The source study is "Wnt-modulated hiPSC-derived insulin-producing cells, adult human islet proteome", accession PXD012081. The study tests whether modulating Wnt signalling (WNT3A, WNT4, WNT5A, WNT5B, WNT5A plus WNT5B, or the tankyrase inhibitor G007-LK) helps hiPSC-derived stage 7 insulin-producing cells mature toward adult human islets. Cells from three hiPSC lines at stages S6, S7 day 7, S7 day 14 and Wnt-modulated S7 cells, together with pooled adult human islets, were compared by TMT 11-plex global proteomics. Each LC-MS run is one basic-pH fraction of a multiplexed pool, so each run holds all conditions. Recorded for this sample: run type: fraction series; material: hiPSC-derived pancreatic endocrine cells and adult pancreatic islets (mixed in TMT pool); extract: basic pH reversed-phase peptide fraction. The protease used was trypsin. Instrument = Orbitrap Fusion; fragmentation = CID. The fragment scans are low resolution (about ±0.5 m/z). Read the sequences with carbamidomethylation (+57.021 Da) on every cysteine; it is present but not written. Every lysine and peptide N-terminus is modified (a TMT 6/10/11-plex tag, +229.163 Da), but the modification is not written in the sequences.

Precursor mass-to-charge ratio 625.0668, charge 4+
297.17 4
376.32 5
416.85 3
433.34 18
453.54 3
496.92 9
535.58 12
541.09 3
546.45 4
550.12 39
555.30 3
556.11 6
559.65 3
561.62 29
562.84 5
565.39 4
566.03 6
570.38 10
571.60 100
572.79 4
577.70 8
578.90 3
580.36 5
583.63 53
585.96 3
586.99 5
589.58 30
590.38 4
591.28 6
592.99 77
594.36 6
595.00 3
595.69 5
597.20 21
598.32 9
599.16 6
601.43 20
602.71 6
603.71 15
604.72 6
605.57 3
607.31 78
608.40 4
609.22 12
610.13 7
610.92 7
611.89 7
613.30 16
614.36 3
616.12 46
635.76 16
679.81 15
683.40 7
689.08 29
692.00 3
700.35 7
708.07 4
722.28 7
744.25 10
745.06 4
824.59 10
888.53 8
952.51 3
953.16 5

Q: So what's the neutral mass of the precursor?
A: Neutral mass: 2496.238 Da; formula: (m/z − 1.00728) × 4.

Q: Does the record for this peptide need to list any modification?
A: No.

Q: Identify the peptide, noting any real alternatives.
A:
  SHTGEKPYECQECGK | 99%

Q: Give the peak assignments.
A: 376.32 [y1], 433.34 [y2], 496.92 [b9³⁺ or y6-H2O²⁺], 550.12 [b10³⁺ or b6²⁺], 555.30 [b3], 570.38 [y7²⁺], 589.58 [b7-H2O²⁺], 592.99 [b11³⁺ or y3], 594.36 [b4-H2O], 635.76 [b12³⁺], 679.81 [b8²⁺], 689.08 [b13³⁺], 700.35 [y9²⁺], 722.28 [y4], 744.25 [b9²⁺], 824.59 [b10²⁺], 888.53 [b11²⁺], 953.16 [b12²⁺]

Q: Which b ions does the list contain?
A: b3, b8, b9, b10, b11, b12 and b13.

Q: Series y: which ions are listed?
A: y1, y2, y4, y7 and y9.

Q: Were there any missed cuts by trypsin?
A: Count: 0.